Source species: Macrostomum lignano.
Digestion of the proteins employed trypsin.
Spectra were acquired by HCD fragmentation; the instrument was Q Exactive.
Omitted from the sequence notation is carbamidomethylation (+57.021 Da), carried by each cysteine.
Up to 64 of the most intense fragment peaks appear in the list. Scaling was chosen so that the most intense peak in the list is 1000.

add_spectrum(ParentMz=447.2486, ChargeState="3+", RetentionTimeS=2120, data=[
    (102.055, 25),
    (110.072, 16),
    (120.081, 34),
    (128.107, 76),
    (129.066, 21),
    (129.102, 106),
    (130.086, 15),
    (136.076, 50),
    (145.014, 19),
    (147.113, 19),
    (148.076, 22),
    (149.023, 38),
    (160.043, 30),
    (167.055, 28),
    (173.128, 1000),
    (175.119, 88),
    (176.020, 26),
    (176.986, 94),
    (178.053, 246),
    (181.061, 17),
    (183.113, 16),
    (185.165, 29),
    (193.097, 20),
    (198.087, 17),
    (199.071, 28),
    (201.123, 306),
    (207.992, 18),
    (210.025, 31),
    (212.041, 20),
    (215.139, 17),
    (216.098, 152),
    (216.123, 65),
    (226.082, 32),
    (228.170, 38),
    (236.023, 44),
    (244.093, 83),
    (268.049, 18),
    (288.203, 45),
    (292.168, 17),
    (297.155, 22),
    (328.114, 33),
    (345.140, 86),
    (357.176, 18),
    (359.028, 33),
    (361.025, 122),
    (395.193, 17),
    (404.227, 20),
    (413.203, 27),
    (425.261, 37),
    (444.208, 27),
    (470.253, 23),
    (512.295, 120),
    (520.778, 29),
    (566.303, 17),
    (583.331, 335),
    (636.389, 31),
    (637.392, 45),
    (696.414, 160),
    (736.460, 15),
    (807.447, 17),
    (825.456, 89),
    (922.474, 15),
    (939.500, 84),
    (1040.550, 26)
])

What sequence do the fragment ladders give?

Given a precursor m/z of 447.2486 and a charge of 3+, the neutral mass equals 1338.724 Da.

Beginning at water plus a proton (19.018), read the y ions from the C-terminus:
y1 175.119: +156.101 = R
y2 288.203: +113.084 = L/I
y3 425.261: +137.058 = H
y4 512.295: +87.034 = S
y5 583.331: +71.036 = A
y6 696.414: +113.083 = L/I
y7 825.456: +129.042 = E
y8 939.500: +114.044 = N
y9 1040.550: +101.050 = T
The gap from the last y ion to the whole peptide (MH+) is 299.18, which corresponds to a gap (could be L/I + W, in either order)

Together the steps give [299.18]TNELASHLR, with each open stretch written as its mass. L is written for L/I.

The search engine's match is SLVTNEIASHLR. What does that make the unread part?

299.18: SLV, 299.185 by calculation
Whole peptide: calculated 1338.726 Da, measured 1338.724.

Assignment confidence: very high, 99%
Peaks accounted for: 175.119 = y1, 288.203 = y2, 425.261 = y3, 512.295 = y4, 583.331 = y5, 292.168 = y5^2, 696.414 = y6, 825.456 = y7, 939.500 = y8, 470.253 = y8^2, 1040.550 = y9, 520.778 = y9^2, 201.123 = b2, 566.303 = y5-17, 807.447 = y7-18, 404.227 = y7-18^2, 922.474 = y8-17, 183.113 = b2-18, 173.128 = a2, 198.087 = int(TN-18), 216.098 = int(TN), 226.082 = int(NE-18), 244.093 = int(NE), 345.140 = int(TNE), 357.176 = int(NEI), 444.208 = int(VTNE), 102.055 = immonium E, 110.072 = immonium H